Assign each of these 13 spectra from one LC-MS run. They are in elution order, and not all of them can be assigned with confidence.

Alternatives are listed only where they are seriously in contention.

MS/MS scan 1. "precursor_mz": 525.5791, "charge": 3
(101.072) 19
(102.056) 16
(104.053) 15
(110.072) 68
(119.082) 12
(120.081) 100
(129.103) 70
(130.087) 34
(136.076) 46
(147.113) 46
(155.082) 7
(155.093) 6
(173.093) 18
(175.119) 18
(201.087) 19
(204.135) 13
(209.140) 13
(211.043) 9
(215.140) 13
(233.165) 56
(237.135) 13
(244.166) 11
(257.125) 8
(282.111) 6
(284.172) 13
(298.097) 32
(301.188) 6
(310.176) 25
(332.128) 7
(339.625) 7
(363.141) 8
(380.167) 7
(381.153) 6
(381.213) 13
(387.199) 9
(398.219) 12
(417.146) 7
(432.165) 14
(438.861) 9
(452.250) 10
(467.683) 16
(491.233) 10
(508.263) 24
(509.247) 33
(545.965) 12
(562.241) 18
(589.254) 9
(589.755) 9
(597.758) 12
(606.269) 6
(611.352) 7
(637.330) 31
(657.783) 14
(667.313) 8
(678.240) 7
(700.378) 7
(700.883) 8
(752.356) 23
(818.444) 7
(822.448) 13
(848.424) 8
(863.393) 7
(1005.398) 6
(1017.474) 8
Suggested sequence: FIHC(+57.02)HQN(+0.98)GQAAYK (99%)
Marked peaks:
imm. Q	101.072
imm. H	110.072
imm. F	120.081
y1-H2O+	129.103
y1-NH3+	130.087
imm. Y	136.076
y1+	147.113
a2+	233.165
int(GQA)	257.125
int(HC(+57.02))	298.097
y2+	310.176
int(HQN(+0.98))	381.153
y3+	381.213
b3+	398.219
y11+++	438.861
y4+	452.250
y9++	509.247
b9++	562.241
y10++	589.254
y10++ isotope	589.755
b10++	597.758
y6+	637.330
y11++	657.783
y7+	752.356
y8-NH3+	863.393
y9+	1017.474

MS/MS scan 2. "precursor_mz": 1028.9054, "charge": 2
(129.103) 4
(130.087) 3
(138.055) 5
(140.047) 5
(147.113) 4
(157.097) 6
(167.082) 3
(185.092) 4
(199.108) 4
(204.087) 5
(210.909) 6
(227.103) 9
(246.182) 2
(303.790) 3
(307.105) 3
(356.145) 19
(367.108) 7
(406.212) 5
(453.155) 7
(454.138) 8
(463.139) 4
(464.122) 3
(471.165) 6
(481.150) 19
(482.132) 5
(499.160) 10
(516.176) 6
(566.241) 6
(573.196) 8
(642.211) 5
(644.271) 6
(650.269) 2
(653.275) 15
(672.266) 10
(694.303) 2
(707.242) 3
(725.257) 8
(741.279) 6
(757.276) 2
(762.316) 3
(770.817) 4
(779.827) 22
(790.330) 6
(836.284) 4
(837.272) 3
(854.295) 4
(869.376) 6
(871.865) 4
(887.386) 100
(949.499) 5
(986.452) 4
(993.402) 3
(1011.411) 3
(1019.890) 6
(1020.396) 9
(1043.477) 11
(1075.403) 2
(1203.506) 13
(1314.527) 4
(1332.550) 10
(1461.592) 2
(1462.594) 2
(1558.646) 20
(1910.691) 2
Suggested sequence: C(+57.02)N(-17.03)GPSPEEC(+57.02)GVPHSC(+57.02)C(+57.02)VK (75%)
Marked peaks:
y1-H2O+	129.103
y1-NH3+	130.087
y1+	147.113
int(GV)	157.097
int(PS-H2O)	167.082
int(PS)	185.092
int(PE-CO)	199.108
int(PE)	227.103
y2+	246.182
int(PEE)	356.145
y3+	406.212
a5+	471.165
b5-H2O+	481.150
b5-NH3+	482.132
b5+	499.160
int(PEEC(+57.02))	516.176
y4+	566.241
int(PEEC(+57.02)G)	573.196
int(PHSC(+57.02)C(+57.02))	642.211
y5+	653.275
int(PEEC(+57.02)GV)	672.266
b7-H2O+	707.242
b7+	725.257
int(PHSC(+57.02)C(+57.02)V)	741.279
y13-H2O++	770.817
y13++	779.827
y6+	790.330
b8-H2O+	836.284
b8-NH3+	837.272
b8+	854.295
y7-H2O+	869.376
y15++	871.865
y7+	887.386
y8+	986.452
p-H2O++	1019.890
p-NH3++	1020.396
y9+	1043.477
y10+	1203.506
y11-H2O+	1314.527
y11+	1332.550
y12+	1461.592
y12+ isotope	1462.594
y13+	1558.646
b17+	1910.691

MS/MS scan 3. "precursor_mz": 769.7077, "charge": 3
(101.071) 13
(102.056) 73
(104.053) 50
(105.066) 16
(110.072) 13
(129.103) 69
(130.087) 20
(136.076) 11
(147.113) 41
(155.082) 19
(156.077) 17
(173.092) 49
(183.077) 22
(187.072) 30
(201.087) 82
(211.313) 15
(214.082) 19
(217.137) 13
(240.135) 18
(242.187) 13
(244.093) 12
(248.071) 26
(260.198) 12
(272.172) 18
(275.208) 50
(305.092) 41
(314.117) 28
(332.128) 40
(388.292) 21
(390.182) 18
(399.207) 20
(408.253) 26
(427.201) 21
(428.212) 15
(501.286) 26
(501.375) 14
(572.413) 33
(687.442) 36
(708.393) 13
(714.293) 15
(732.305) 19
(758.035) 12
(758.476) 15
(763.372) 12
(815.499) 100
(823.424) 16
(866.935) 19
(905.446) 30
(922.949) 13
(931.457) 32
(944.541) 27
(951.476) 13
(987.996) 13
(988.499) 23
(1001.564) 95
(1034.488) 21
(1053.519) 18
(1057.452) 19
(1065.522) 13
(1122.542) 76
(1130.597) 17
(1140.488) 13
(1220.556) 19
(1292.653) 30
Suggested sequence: EAMIEKEEDTEGEGADALIKK as its M+1 isotope (99%)
Marked peaks:
a1+	102.056
imm. M	104.053
y1-H2O+	129.103
y1-NH3+	130.087
y1+	147.113
a2+	173.092
b2-H2O+	183.077
int(EG)	187.072
b2+	201.087
int(IK)	242.187
int(GEG)	244.093
y2+	275.208
b3-H2O+	314.117
b3+	332.128
y3+	388.292
y8++	408.253
b4-H2O+	427.201
y10++	501.286
y4+	501.375
y5+	572.413
y6+	687.442
y7+	758.476
p-H2O+++	763.372
y8+	815.499
y16++	866.935
y17-NH3++	922.949
y17++	931.457
y9+	944.541
y18++	987.996
y18++ isotope	988.499
y10+	1001.564
y19++	1053.519
b9-H2O+	1057.452
y11+	1130.597

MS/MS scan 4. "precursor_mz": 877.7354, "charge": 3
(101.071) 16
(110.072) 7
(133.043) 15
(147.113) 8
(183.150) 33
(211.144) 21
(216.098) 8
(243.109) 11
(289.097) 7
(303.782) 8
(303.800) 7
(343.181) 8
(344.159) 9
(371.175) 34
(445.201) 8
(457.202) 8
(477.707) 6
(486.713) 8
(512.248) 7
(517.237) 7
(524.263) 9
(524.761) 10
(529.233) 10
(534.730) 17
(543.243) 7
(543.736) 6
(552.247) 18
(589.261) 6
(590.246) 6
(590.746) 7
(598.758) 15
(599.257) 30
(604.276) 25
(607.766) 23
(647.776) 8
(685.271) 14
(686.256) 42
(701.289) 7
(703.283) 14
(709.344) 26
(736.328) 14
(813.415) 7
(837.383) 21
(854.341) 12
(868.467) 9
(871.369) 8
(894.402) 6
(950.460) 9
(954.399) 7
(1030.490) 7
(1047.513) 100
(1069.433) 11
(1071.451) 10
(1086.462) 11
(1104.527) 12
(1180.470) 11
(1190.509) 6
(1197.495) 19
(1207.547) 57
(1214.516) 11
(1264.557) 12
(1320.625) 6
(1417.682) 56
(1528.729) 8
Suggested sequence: QC(+57.02)NK(+57.02)DPATNQPIC(+57.02)PLTC(+57.02)NDLSK (70%)
Marked peaks:
a1+	101.071
imm. C(cam)	133.043
y1+	147.113
int(PI-CO)	183.150
int(PI)	211.144
int(TN)	216.098
int(NQ)	243.109
b2+	289.097
int(TNQ)	344.159
int(PIC(+57.02))	371.175
b8-H2O++	477.707
b8++	486.713
int(NK(+57.02)DP)	512.248
y9++	524.263
y9++ isotope	524.761
b9-H2O++	534.730
b9++	543.736
b10-H2O++	598.758
b10-NH3++	599.257
y10++	604.276
b10++	607.766
b11-NH3++	647.776
b5-H2O+	685.271
b5-NH3+	686.256
int(PLTC(+57.02)ND)	701.289
b5+	703.283
y12++	709.344
y6+	736.328
y7+	837.383
b7-NH3+	854.341
b7+	871.369
y8+	950.460
y9-NH3+	1030.490
y9+	1047.513
b9-NH3+	1069.433
b9+	1086.462
y10-NH3+	1190.509
b10-NH3+	1197.495
y10+	1207.547
b10+	1214.516
y11+	1320.625
y12+	1417.682

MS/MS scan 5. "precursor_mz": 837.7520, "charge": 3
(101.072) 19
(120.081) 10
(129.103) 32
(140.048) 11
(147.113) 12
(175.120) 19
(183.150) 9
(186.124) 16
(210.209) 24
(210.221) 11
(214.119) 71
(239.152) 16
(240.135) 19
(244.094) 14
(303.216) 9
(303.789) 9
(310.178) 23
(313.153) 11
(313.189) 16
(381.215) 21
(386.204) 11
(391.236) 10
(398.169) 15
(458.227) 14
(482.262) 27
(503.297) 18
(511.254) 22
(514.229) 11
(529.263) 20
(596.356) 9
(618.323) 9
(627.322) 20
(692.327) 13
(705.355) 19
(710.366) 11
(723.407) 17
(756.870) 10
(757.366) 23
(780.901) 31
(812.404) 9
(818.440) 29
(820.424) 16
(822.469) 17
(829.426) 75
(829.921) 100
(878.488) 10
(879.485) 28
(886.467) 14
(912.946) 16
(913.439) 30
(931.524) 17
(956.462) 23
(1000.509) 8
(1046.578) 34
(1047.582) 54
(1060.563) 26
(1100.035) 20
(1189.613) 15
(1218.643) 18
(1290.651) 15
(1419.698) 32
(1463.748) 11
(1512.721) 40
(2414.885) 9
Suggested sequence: VNVSTSSPPQPSAEQNPELDEKR as its M+2 isotope (90%)
Marked peaks:
imm. Q	101.072
y1+	175.120
a2+	186.124
b2+	214.119
y2+	303.216
b3+	313.189
y6-H2O++	386.204
y13++	756.870
y13++ isotope	757.366
y7+	886.467
y8+	1000.509
y13+	1512.721

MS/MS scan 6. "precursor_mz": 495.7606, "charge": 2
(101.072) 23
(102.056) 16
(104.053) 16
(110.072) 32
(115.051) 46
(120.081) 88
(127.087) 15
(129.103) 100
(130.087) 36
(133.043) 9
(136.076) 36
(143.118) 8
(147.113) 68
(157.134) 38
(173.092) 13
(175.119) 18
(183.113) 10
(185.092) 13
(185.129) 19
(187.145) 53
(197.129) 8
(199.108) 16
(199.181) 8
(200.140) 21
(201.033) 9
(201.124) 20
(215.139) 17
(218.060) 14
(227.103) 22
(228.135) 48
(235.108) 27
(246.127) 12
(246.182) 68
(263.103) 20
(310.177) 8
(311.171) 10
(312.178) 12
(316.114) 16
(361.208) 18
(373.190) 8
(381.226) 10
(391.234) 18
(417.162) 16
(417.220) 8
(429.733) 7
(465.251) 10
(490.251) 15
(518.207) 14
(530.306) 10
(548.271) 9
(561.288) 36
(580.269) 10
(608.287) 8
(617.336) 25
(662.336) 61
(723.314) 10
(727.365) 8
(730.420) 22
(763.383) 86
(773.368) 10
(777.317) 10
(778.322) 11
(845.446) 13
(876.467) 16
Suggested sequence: (+43.01)-ALTTAEDVK (90%)
Marked peaks:
imm. E	102.056
b1+	115.051
y1-H2O+	129.103
y1-NH3+	130.087
y1+	147.113
a2+	200.140
b2+	228.135
y2+	246.182
b3-H2O+	311.171
int(AED)	316.114
y3+	361.208
y7-H2O++	373.190
int(TAED)	417.162
y8-H2O++	429.733
y4+	490.251
y5+	561.288
y6+	662.336
y7+	763.383
y8+	876.467

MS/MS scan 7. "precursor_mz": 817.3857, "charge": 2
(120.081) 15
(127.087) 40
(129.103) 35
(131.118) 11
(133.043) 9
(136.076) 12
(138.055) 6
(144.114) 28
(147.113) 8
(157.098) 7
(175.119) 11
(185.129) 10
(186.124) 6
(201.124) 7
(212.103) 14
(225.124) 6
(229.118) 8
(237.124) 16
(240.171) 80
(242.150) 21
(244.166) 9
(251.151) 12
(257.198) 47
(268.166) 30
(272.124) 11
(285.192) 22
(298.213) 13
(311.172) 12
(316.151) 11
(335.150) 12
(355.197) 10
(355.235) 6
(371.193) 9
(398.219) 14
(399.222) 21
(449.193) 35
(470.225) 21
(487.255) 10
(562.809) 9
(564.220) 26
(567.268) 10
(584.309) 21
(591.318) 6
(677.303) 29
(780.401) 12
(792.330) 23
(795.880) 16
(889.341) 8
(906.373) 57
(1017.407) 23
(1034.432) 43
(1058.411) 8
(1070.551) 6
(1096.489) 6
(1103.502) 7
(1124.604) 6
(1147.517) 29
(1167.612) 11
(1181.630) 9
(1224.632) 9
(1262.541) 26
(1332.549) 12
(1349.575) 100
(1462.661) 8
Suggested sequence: (+43.01)-KISDLQNDLDNC(+57.02)R (90%)
Marked peaks:
imm. C(cam)	133.043
a1+	144.114
y1+	175.119
int(IS)	201.124
int(DL)	229.118
int(LQ)	242.150
a2+	257.198
b2-NH3+	268.166
b2+	285.192
int(ISD)	316.151
y2+	335.150
b3-NH3+	355.197
y3+	449.193
b4-NH3+	470.225
b4+	487.255
y4+	564.220
y5+	677.303
y6+	792.330
y7-NH3+	889.341
y7+	906.373
y8-NH3+	1017.407
y8+	1034.432
b9+	1070.551
y9+	1147.517
y10+	1262.541
y11-NH3+	1332.549
y11+	1349.575
y12+	1462.661

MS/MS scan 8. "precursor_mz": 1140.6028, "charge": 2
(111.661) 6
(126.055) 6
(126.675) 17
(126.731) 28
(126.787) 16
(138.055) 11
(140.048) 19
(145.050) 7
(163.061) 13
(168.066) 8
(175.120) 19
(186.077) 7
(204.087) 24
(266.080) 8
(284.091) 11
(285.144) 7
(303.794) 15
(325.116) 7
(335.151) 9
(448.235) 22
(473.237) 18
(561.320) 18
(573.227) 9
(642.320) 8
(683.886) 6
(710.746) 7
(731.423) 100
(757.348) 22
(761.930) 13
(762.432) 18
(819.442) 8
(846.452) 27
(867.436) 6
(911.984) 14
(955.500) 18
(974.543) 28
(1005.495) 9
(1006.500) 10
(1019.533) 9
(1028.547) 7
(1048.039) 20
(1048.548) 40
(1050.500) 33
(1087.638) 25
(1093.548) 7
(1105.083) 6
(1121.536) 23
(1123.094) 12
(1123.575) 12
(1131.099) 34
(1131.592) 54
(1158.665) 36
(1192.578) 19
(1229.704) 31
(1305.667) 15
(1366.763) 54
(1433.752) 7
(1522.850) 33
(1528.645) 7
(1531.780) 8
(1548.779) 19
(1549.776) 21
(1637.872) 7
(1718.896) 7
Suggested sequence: ALGGASGQDGVHAALKDGIILC(+57.02)R as its M+1 isotope (99%)
Marked peaks:
y1+	175.120
y2+	335.151
y3+	448.235
y4+	561.320
b8+	642.320
y12++	683.886
y6+	731.423
b9+	757.348
y14++	761.930
y14++ isotope	762.432
y15++	819.442
y7+	846.452
y17++	911.984
y18++	955.500
y8+	974.543
y20++	1019.533
y21++	1048.039
y21++ isotope	1048.548
b12+	1050.500
y9+	1087.638
b13+	1121.536
p-H2O++	1131.099
p-NH3++	1131.592
y10+	1158.665
b14+	1192.578
y11+	1229.704
b15+	1305.667
y12+	1366.763
b16+	1433.752
y14+	1522.850
b17+	1548.779
b17+ isotope	1549.776
y15+	1637.872
b19+	1718.896

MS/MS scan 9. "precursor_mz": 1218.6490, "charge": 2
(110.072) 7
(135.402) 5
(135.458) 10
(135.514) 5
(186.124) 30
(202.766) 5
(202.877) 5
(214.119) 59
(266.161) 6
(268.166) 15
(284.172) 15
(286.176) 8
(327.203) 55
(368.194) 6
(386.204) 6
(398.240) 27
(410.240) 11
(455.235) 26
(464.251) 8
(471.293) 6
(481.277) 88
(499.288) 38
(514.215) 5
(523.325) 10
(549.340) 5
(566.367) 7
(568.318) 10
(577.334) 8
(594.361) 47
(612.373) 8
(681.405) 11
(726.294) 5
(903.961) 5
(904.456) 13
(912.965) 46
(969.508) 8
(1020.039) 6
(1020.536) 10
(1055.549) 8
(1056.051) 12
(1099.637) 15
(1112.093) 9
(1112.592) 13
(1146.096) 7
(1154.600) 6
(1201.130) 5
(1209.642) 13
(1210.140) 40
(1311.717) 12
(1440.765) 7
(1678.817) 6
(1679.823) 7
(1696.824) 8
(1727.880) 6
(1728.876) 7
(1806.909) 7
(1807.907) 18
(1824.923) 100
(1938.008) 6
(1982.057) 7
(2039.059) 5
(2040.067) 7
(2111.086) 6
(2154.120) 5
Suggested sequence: NVIATIPGSE(+14.02)EPDRYVLIGNHK (75%); else NVIATIPGSEE(+14.02)PDRYVLIGNHK (10%)
Marked peaks (first sequence):
imm. H	110.072
a2+	186.124
b2+	214.119
y2-H2O+	266.161
int(IPG)	268.166
y2+	284.172
int(IAT)	286.176
b3+	327.203
b4+	398.240
y4+	455.235
a5+	471.293
b5-H2O+	481.277
b5+	499.288
int(PGSE(+14.02)E)	514.215
y5+	568.318
b6-H2O+	594.361
b6+	612.373
y6+	681.405
y16-H2O++	903.961
y16-NH3++	904.456
y16++	912.965
y17++	969.508
b19++	1020.039
b19++ isotope	1020.536
y19++	1055.549
y19++ isotope	1056.051
y9+	1099.637
y20++	1112.093
y20++ isotope	1112.592
p-H2O++	1209.642
p-NH3++	1210.140
y11+	1311.717
y12+	1440.765
y15+	1727.880
y15+ isotope	1728.876
y16-H2O+	1806.909
y16-NH3+	1807.907
y16+	1824.923
y17+	1938.008
b18+	1982.057

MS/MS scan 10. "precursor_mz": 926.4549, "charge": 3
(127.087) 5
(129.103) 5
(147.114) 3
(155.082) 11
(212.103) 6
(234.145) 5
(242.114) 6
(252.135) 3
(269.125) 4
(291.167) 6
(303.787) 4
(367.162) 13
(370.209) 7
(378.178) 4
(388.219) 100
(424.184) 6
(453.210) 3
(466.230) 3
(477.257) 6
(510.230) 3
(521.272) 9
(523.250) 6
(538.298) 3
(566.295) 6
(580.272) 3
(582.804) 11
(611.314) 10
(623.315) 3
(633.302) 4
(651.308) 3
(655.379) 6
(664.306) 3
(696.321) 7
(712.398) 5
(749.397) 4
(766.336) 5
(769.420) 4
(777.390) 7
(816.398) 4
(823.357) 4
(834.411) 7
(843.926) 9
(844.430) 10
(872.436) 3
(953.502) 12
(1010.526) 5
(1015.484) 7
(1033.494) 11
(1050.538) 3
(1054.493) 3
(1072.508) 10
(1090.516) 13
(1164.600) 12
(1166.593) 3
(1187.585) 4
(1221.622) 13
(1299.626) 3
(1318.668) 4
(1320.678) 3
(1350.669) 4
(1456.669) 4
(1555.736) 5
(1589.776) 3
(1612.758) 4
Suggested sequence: GPSGPP(+15.99)GSNGPLGPPGDVGPGGPSGGPGLPGSK (30%); else GPSGPP(+15.99)GSNGPLGPPGDVGPGGPSGGPGIPGSK (30%)
Marked peaks (first sequence):
a2+	127.087
y1-H2O+	129.103
y1+	147.114
b2+	155.082
int(GPG)	212.103
y2+	234.145
b3+	242.114
int(GPP)	252.135
int(NGP)	269.125
y3+	291.167
int(PPGD)	367.162
y4-H2O+	370.209
b5-H2O+	378.178
y4+	388.219
int(PGGPSG)	453.210
int(PPGDV)	466.230
y11++	477.257
int(PPGDVG)	523.250
y14++	582.804
y15++	611.314
y7+	655.379
y8+	712.398
y9+	769.420
y20++	843.926
y20++ isotope	844.430
y21++	872.436
y11+	953.502
y12+	1010.526
y14+	1164.600
y15+	1221.622

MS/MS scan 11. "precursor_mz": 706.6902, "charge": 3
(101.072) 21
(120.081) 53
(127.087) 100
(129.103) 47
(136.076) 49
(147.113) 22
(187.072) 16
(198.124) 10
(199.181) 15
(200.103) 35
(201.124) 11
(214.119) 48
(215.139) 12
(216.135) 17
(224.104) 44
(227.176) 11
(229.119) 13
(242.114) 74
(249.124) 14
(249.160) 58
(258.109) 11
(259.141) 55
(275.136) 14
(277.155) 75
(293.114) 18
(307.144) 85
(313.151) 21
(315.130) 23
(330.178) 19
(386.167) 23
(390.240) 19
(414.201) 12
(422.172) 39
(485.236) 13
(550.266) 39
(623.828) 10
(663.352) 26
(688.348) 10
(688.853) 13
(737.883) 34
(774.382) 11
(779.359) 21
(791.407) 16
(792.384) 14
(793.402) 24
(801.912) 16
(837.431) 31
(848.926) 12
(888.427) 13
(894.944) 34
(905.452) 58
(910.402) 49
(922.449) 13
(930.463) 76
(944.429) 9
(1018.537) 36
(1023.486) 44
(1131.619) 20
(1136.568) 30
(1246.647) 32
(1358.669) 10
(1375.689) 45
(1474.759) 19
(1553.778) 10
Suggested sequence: (+43.01)-SKADAQVEDLLNQLKDC(+57.02)K (65%); else SK(+43.01)ADAQVEDLLNQLKDC(+57.02)K (25%)
Marked peaks (first sequence):
imm. Q	101.072
y1-H2O+	129.103
y1+	147.113
int(AD)	187.072
int(LL-CO)	199.181
int(AQ)	200.103
int(VE-CO)	201.124
int(LL)	227.176
int(VE)	229.119
b2-NH3+	242.114
int(ADA)	258.109
b2+	259.141
y2+	307.144
b3-NH3+	313.151
int(DAQ)	315.130
b3+	330.178
int(ADAQ)	386.167
int(DAQV)	414.201
y3+	422.172
y4+	550.266
y10++	623.828
y5+	663.352
y11++	688.348
y11++ isotope	688.853
y12++	737.883
y6-NH3+	774.382
y6+	791.407
y13-NH3++	793.402
y13++	801.912
y14++	837.431
y7-NH3+	888.427
y15++	894.944
y7+	905.452
y16++	930.463
y8+	1018.537
y9+	1131.619
y10+	1246.647
y11-NH3+	1358.669
y11+	1375.689
y12+	1474.759

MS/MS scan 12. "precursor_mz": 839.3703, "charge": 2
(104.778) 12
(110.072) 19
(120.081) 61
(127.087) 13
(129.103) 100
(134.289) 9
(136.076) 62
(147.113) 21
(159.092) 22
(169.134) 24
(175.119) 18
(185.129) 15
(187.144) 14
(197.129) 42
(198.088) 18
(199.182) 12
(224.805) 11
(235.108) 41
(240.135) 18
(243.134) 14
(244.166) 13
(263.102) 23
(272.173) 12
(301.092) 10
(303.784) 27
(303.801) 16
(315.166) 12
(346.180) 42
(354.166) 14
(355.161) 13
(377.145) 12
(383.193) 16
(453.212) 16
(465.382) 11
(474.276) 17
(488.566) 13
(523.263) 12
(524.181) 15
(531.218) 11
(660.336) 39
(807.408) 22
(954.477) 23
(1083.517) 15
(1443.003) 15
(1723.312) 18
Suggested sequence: DFNM(+15.99)AEFFGEKPVM (99%)
Marked peaks:
imm. F	120.081
a2+	235.108
b2+	263.102
int(GEK)	315.166
y3+	346.180
b3+	377.145
y4+	474.276
b4+	524.181
b5-CH4SO+	531.218
y6+	660.336
y7+	807.408
y8+	954.477
y9+	1083.517

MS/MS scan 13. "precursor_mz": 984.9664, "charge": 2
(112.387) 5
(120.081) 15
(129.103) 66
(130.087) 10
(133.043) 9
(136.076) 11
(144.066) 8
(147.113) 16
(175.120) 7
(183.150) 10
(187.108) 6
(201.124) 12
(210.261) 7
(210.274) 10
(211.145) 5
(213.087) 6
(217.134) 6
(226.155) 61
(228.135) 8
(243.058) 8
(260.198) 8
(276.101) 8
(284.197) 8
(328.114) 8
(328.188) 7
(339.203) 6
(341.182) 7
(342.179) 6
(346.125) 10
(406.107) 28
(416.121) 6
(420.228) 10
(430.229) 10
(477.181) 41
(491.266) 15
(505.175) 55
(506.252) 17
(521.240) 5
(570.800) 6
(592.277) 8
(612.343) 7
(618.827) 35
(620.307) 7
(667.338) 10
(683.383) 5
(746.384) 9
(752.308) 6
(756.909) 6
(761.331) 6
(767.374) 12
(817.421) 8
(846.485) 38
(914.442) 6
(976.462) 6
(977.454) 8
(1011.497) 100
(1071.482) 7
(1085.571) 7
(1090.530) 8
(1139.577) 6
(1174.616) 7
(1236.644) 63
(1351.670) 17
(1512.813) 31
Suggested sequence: C(+39.99)FDVIDPKPFFEAC(+57.02)IK (70%)
Marked peaks:
imm. F	120.081
y1-H2O+	129.103
y1-NH3+	130.087
imm. C(cam)	133.043
y1+	147.113
int(DP)	213.087
int(PK)	226.155
y2+	260.198
int(DVI)	328.188
int(DPK)	341.182
b3+	406.107
y3+	420.228
a4+	477.181
y4+	491.266
b4+	505.175
y8++	506.252
int(PFFE)	521.240
int(PFFEA)	592.277
y10++	618.827
y5+	620.307
y11-H2O++	667.338
int(PKPFFE)	746.384
int(PFFEAC(+57.02))	752.308
y6+	767.374
y7+	914.442
y8+	1011.497
y10+	1236.644
y11+	1351.670

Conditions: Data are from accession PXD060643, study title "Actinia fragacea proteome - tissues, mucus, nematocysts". Sample: Actinia fragacea. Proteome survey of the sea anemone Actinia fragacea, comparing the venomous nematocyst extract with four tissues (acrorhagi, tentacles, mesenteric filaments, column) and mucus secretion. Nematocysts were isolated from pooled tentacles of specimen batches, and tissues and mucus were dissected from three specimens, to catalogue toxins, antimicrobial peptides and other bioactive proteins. Cleaved with trypsin. Instrument = Q Exactive HF; fragmentation = HCD.